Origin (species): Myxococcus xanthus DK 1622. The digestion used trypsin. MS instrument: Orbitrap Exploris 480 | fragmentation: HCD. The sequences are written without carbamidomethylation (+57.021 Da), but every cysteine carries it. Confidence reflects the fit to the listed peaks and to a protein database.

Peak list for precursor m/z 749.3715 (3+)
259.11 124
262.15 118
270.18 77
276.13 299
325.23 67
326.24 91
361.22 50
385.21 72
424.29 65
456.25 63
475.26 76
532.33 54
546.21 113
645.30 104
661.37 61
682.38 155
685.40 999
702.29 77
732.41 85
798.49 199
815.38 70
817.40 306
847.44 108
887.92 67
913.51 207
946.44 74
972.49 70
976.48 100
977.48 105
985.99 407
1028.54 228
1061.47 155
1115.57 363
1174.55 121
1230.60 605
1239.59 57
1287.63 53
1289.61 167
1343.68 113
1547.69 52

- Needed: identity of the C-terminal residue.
  R, arginine.

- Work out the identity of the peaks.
  259.11 b_2-NH3; 276.13 b_2; 325.23 int(PVK); 424.29 int(PVKV); 532.33 y_4; 645.30 y_11^2+; 661.37 y_5; 682.38 int(PVKVEE); 732.41 y_6; 815.38 y_14-NH3^2+; 847.44 y_7; 887.92 y_15^2+; 976.48 y_8; 977.48 y_17-NH3^2+; 985.99 y_17^2+; 1174.55 y_10-H2O; 1289.61 y_11; 1547.69 y_13

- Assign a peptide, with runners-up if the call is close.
  1. FQPVKVEEPSEEDAELMLR [99%]

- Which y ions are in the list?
  y4, y5, y6, y7, y8, y11, y13, y15 and y17.

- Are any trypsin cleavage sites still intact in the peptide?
  The chain stayed uncut after K5, which makes 1.

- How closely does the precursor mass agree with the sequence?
  A theoretical m/z of 749.3718 puts the error at -0.4 ppm.

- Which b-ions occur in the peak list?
  b2.